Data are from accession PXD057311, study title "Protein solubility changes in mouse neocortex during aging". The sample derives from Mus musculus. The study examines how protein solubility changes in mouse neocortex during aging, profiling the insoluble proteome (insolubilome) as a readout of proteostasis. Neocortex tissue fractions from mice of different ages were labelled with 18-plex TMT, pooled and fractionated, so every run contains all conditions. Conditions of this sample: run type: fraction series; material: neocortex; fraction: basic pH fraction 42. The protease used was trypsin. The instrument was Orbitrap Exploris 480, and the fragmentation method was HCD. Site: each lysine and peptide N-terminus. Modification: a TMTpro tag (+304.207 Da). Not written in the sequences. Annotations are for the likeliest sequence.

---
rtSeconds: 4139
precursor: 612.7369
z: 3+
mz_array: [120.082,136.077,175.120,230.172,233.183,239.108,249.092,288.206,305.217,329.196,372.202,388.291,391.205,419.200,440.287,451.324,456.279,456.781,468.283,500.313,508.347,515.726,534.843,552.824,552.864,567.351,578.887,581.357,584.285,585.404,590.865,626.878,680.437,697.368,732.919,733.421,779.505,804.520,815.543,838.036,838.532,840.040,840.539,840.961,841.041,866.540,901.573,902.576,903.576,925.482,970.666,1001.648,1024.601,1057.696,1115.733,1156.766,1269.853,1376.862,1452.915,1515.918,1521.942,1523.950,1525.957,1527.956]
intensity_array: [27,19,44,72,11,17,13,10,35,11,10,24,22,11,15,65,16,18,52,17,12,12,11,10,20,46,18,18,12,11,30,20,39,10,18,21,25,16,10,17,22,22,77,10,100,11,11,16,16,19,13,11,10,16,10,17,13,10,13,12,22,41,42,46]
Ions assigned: immonium Y at 136.077 | cleaved tag at 305.217 | a1 at 440.287 | y1 at 451.324 | b1 at 468.283 | b2 at 567.351 | y5²⁺ at 578.887 | b3 at 680.437 | b4 at 779.505 | b5 at 866.540 | y3 at 970.666 | y4 at 1057.696 | y5 at 1156.766 | y6 at 1269.853
Peptide: YVIVSSKK
ID confidence: 99%
PTMs: only the fixed ones; Molecular formula: C67[13C]21H149N13[15N]6O21; Monoisotopic mass: 1835.1702 Da; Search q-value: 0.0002; Protein match: Rho-associated protein kinase 2 (Rock2, P70336); Species: Mus musculus; Residues the ladder does not order: S6-K7